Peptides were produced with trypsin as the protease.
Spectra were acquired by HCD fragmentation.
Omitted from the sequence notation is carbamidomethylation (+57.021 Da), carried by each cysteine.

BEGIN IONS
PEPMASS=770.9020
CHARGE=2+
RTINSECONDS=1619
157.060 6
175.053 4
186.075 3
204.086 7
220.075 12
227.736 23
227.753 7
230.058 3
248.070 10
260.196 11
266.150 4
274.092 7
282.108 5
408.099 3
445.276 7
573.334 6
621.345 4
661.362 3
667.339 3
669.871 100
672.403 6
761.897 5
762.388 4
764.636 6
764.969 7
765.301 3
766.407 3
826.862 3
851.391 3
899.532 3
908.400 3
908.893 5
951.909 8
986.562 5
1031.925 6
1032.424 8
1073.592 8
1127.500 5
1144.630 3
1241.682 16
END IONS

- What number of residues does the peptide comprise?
  The peptide has 15 residues.

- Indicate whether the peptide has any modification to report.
  No modifications to list.

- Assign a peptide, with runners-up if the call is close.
  1. DSPPASSNIVQGQIK 99%

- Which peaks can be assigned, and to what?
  {"y2": 260.20, "y4": 445.28, "y5": 573.33, "y6": 672.40, "y8": 899.53, "y9": 986.56, "y10": 1073.59, "y11": 1144.63, "y12": 1241.68, "y12^2": 621.35, "y13^2": 669.87, "y13-17^2": 661.36, "b3-18": 282.11, "b9-18": 851.39, "precursor-18^2": 761.90, "precursor-17^2": 762.39, "int PPA": 266.15}

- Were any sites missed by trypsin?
  None.